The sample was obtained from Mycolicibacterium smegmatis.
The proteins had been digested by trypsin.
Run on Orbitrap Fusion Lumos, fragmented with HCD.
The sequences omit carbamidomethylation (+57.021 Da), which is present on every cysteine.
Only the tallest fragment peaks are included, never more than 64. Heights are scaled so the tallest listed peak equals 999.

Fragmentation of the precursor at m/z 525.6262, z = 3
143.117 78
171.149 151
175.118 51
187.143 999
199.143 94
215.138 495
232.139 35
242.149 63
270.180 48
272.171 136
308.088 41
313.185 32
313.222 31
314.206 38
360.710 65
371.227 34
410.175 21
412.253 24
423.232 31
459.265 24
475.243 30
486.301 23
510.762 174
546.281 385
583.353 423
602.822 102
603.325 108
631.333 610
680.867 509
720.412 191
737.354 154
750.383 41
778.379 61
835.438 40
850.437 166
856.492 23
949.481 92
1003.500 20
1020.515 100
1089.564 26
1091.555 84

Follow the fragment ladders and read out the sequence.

The precursor, m/z 525.6262 with charge state 3+, has neutral mass 1573.857 Da.

y series | from C-terminus | start H2O + H+ (19.018):
y1 175.118: +156.100 = R
y2 272.171: +97.053 = P
y4 486.301: +214.130 = a gap (could be L/I + T, in either order)
y5 583.353: +97.052 = P
y6 720.412: +137.059 = H
y7 835.438: +115.026 = D
y8 949.481: +114.043 = N
y9 1020.515: +71.034 = A
y10 1091.555: +71.040 = A
From the final y ion to the whole peptide (MH+): 483.31 = a stretch of undetermined residues

Here is the b series, read from the N-terminus and starting from a proton (1.007):
b2 215.138: +214.131 = a gap (could be L/I + T, in either order)
b3 314.206: +99.068 = V
b4 371.227: +57.021 = G
b? 1089.564: +718.337 = a stretch of undetermined residues

From b 371.227, y 1091.555 and the neutral mass: 113.09 = L/I

Partial sequence: <gap 214.131>VGLAANDHP<gap 214.130>PR. I and L are not distinguished.

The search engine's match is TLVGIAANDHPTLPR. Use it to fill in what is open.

- TL: calculated 214.132, observed 214.131
- TL: calculated 214.132, observed 214.130
Peptide mass: 1573.858 Da (calculated).

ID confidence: 0.99
Peak identities: 187.143 = a2 | 631.333 = y12++ | 680.867 = y13++ | 215.138 = b2 | 583.353 = y5 | 546.281 = y10++ | 720.412 = y6 | 510.762 = y9++ | 272.171 = y2 | 603.325 = y11++ iso1 | 602.822 = y11++ | 1020.515 = y9 | 949.481 = y8 | 1091.555 = y10 | 360.710 = y6++ | 242.149 = int(GIA) | 175.118 = y1 | 270.180 = int(LVG) | 835.438 = y7 | 314.206 = b3 | 371.227 = b4 | 313.185 = int(GIAA) | 475.243 = y8++ | 1089.564 = b11 | 486.301 = y4 | 1003.500 = y9-NH3